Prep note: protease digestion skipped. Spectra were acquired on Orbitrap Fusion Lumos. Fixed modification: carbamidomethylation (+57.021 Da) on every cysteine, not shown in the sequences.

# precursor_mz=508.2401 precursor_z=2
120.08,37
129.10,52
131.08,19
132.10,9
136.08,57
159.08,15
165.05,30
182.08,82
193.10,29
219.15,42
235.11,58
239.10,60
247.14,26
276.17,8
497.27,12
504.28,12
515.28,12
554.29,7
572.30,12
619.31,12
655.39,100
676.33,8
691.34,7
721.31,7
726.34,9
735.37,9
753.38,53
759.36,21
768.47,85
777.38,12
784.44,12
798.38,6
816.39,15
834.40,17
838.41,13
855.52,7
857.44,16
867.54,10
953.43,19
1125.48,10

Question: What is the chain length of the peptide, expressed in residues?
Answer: 9 residues in total.

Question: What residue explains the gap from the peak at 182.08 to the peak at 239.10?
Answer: The gap equals 57.02 and corresponds to glycine (G), which has a residue mass of 57.02.

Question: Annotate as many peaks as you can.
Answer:
182.08: y(1) +Y
239.10: y(2) +G
753.38: y(7)
504.28: b(4)
619.31: b(5) +D
676.33: b(6) +G
777.38: b(7) +T
834.40: b(8) +G
735.37: y(7)-H2O
759.36: b(7)-H2O
816.39: b(8)-H2O
235.11: a(2)
131.08: internal-GT-CO
159.08: internal-GT
276.17: internal-FK
120.08: imm(F)
136.08: imm(Y)

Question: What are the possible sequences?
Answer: DFKLDGTGY
Conf.: 99%
Alternatives: -

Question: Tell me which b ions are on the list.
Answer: b4, b5, b6, b7 and b8.